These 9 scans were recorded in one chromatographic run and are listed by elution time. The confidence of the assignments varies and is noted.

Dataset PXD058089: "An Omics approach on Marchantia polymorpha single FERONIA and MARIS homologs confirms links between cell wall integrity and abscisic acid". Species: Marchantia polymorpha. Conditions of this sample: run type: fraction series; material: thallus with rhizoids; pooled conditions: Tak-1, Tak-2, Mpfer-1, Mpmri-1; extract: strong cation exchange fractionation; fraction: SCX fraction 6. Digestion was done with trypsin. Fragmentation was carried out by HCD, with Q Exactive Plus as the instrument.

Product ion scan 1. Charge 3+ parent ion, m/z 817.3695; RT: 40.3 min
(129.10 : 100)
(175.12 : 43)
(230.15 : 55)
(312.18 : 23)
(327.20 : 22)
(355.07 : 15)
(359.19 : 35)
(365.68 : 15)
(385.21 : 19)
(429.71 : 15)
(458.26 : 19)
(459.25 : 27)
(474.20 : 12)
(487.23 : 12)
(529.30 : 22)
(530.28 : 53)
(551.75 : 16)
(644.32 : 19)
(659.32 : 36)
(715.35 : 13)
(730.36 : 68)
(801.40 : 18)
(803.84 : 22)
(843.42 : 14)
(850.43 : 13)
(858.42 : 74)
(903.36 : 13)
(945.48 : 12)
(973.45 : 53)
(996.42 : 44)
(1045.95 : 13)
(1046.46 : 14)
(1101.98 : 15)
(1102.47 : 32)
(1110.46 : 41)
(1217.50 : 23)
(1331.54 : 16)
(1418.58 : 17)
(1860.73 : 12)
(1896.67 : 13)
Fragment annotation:
y1: 175.12
b2: 230.15
y2: 312.18
b3: 359.19
y6(2+): 365.68
y8(2+): 429.71
b4: 458.26
y3: 459.25
y9(2+): 487.23
b5: 529.30
y4: 530.28
y10(2+): 551.75
b6: 644.32
y5: 659.32
y6: 730.36
y7: 801.40
y15(2+): 803.84
b8: 843.42
y8: 858.42
y9: 973.45
y19(2+): 996.42
y20(2+): 1045.95
y21-NH3(2+): 1101.98
y10: 1102.47
y21(2+): 1110.46
y11: 1217.50
y12: 1331.54
y13: 1418.58
ID: TKEVADAQTSSNDEDGAAEAFHR isolated at M+1
Match probability: 0.99

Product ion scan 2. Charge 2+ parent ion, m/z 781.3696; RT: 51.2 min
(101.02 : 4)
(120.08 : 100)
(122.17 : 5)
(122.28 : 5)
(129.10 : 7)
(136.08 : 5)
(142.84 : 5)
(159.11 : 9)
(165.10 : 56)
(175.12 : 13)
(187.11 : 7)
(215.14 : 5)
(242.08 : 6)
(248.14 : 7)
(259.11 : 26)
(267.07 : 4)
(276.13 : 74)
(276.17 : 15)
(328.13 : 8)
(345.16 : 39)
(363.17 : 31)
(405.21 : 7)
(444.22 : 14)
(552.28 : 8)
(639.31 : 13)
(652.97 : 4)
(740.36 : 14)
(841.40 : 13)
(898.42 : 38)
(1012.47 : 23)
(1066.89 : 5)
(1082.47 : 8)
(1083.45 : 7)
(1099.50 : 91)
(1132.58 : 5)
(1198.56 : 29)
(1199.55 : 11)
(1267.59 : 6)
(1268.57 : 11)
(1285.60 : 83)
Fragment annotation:
immonium F: 120.08
internal SV-CO: 159.11
y1: 175.12
internal SV: 187.11
a2: 248.14
b2-NH3: 259.11
b2: 276.13
y2: 276.17
b3-H2O: 345.16
b3: 363.17
y3: 405.21
b4-H2O: 444.22
y4: 552.28
y5: 639.31
y6: 740.36
y7: 841.40
y8: 898.42
y9: 1012.47
y10-NH3: 1082.47
y10: 1099.50
y11: 1198.56
y12-H2O: 1267.59
y12-NH3: 1268.57
y12: 1285.60
ID: FQSVSNGTTSFETR isolated at M+1
Match probability: 0.99

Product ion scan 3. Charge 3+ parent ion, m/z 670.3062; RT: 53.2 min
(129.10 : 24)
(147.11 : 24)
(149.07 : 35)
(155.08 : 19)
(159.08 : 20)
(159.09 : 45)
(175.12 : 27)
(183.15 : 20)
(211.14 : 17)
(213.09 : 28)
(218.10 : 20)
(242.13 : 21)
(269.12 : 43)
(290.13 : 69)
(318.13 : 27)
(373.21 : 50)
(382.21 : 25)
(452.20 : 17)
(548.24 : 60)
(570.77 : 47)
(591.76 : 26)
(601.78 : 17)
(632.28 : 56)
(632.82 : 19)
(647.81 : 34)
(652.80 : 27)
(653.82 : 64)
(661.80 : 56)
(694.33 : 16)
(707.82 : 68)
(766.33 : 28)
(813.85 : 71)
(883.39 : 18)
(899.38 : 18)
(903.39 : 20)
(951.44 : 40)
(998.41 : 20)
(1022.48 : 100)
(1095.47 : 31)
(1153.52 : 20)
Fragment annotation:
y1-H2O: 129.10
y1: 147.11
a2: 183.15
b2: 211.14
internal PGN: 269.12
b4: 382.21
y8(2+): 452.20
y11(2+): 601.78
y18(3+): 632.28
y13(2+): 707.82
y7: 766.33
y15(2+): 813.85
y17(2+): 899.38
y8: 903.39
ID: LPGNPDPDAVEHGSSDC(cam)LK isolated at M+1
Match probability: 0.90

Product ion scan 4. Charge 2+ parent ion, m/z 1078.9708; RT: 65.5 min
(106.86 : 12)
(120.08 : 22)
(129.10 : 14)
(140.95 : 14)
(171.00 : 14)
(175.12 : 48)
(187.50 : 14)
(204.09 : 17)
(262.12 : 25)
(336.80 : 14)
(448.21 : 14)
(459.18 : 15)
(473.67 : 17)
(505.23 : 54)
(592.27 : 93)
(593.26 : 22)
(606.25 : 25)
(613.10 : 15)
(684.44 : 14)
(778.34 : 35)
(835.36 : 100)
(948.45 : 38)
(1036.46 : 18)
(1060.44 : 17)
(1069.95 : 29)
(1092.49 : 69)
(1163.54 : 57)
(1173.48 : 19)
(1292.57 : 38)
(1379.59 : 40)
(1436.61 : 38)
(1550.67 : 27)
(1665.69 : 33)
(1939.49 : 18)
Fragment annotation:
immonium F: 120.08
y1: 175.12
b3: 262.12
y4: 448.21
y5: 505.23
y6: 592.27
b7: 606.25
y7: 778.34
y8: 835.36
y9: 948.45
precursor-NH3(2+): 1069.95
y11: 1092.49
y12: 1163.54
y13: 1292.57
y14: 1379.59
y15: 1436.61
y16: 1550.67
y17: 1665.69
ID: FGGASADNGSEAGSLGWSGGTDR isolated at M+1
Match probability: 0.99

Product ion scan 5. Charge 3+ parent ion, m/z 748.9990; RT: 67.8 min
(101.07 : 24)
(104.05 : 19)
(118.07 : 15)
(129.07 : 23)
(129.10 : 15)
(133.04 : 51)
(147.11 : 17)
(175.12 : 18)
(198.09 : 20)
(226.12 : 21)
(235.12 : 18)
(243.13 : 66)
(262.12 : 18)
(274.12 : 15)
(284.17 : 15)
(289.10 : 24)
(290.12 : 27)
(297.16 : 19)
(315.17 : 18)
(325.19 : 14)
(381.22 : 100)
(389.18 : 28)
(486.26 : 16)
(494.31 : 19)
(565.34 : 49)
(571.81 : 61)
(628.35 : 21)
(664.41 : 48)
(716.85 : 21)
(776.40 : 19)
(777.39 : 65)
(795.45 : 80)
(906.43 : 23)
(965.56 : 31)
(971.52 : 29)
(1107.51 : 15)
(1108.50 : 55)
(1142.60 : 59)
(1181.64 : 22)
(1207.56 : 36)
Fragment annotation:
a2: 101.07
immonium M: 104.05
b2: 129.07
y1-H2O: 129.10
immonium C(cam): 133.04
y1: 147.11
y2: 284.17
b3: 289.10
y3: 381.22
y4: 494.31
y5: 565.34
y6: 664.41
y7: 795.45
y9: 965.56
ID: GAC(cam)GC(cam)EENTGDGAGIMVALPHK isolated at M+1
Match probability: 0.85
Next best: another sequence or form (prob. 0.15)

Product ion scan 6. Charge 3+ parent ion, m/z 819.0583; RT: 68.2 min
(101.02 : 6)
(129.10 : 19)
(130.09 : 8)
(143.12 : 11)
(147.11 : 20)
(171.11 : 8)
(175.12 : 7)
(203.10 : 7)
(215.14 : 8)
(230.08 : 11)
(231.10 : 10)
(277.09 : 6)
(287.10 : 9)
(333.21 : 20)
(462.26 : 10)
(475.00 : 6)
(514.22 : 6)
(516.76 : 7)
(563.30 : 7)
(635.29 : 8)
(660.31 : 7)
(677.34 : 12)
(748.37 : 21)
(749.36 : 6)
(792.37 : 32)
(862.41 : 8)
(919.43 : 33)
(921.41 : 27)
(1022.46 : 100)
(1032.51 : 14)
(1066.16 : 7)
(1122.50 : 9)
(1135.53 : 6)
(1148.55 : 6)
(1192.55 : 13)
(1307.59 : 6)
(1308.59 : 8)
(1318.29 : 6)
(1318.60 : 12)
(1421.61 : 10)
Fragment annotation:
y1-H2O: 129.10
y1-NH3: 130.09
internal LG-CO: 143.12
y1: 147.11
internal LG: 171.11
internal TE-CO: 203.10
internal IT: 215.14
internal ND: 230.08
internal TE: 231.10
internal M(ox)E: 277.09
internal NDG: 287.10
y3: 333.21
y4: 462.26
b10(2+): 516.76
y5: 563.30
b5: 635.29
y6-NH3: 660.31
y6: 677.34
b6: 748.37
y7: 792.37
b8: 862.41
b9: 919.43
y8: 921.41
y9: 1022.46
b10: 1032.51
y10: 1135.53
y11: 1192.55
y12: 1307.59
y12 iso1: 1308.59
b13: 1318.60
y13: 1421.61
ID: KVM(ox)EMLGGGLNDGITEDNTESVK isolated at M+2
Match probability: 0.55
Next best: KVMEM(ox)LGGGLNDGITEDNTESVK isolated at M+2 (prob. 0.45)
The fragments leave the site open.
Source protein: VHS domain-containing protein (AXG93_3005s1230, A0A176WLE0); Position in protein: 374-396

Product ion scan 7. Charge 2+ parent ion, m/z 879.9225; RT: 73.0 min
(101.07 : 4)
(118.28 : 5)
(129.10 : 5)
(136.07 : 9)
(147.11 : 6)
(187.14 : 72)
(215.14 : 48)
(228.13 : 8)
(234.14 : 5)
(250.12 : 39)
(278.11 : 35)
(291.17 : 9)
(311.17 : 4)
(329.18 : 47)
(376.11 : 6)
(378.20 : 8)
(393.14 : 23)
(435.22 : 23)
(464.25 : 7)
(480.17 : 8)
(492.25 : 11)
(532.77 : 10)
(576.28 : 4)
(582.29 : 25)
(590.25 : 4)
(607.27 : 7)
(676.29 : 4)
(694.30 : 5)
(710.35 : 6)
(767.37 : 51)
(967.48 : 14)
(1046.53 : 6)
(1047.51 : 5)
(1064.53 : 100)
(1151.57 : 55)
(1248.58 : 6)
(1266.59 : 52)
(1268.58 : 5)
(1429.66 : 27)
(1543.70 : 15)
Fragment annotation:
immonium Q: 101.07
y1-H2O: 129.10
immonium Y: 136.07
y1: 147.11
a2: 187.14
b2: 215.14
internal LN: 228.13
y2: 234.14
internal NY-CO: 250.12
internal NY: 278.11
y3: 291.17
b3-H2O: 311.17
b3: 329.18
y4: 378.20
internal NYD: 393.14
y5: 435.22
a4: 464.25
internal NYDS: 480.17
b4: 492.25
y11(2+): 532.77
y12(2+): 576.28
y6: 582.29
b5-NH3: 590.25
b5: 607.27
b6-H2O: 676.29
b6: 694.30
y7: 710.35
y8: 767.37
y10: 967.48
y11-H2O: 1046.53
y11-NH3: 1047.51
y11: 1064.53
y12: 1151.57
y13-H2O: 1248.58
y13: 1266.59
y14: 1429.66
y15: 1543.70
ID: TLNYDSPSLGQFGSGSK isolated at M+1
Match probability: 0.99

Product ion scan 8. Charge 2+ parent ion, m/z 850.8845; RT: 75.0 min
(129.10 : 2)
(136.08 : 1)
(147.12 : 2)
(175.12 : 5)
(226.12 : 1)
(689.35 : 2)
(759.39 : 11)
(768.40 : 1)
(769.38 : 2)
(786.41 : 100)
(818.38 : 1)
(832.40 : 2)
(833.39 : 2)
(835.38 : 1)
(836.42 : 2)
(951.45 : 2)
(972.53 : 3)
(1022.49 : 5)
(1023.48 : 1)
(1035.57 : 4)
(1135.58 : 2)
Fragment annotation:
y7: 689.35
precursor-CH4SO(2+): 818.38
y8: 836.42
y9: 951.45
y10: 1022.49
y11: 1135.58
ID: NSDTM(ox)IADFGESAIGR isolated at M+1
Match probability: 0.90
Source protein: Alkaline/neutral invertase (AXG93_2528s2080, A0A176WNW2); Position in protein: 218-233

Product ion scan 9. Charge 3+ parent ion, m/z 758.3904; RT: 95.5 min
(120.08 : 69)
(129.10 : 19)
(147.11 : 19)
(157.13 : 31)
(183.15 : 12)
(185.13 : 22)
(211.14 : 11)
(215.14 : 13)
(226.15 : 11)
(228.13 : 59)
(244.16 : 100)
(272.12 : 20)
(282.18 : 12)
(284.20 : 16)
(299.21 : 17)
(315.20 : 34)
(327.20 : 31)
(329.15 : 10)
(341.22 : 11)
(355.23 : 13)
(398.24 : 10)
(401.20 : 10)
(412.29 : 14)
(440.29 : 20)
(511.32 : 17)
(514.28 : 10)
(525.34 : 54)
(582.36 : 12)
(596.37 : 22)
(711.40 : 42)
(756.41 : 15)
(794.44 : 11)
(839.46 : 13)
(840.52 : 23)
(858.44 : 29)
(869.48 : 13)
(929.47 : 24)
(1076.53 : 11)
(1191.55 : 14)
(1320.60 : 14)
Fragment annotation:
immonium F: 120.08
y1-H2O: 129.10
y1: 147.11
internal LA-CO: 157.13
internal PL-CO: 183.15
internal LA: 185.13
internal PL: 211.14
y2-H2O: 226.15
b3: 228.13
y2: 244.16
internal AAE: 272.12
internal APL: 282.18
internal VLA: 284.20
a4: 299.21
y3: 315.20
b4: 327.20
internal AEQ: 329.15
internal VLAA: 355.23
a5: 412.29
b5: 440.29
b6: 511.32
y5: 525.34
b7: 582.36
y6: 596.37
b8: 711.40
y8-CH4SO: 794.44
b9: 839.46
y8: 858.44
y9: 929.47
ID: AGVVLAAEQLEDFAM(ox)DAPLAPK isolated at M+1
Match probability: 0.99
Source protein: MI domain-containing protein (AXG93_960s1220, A0A176VG49); Position in protein: 753-774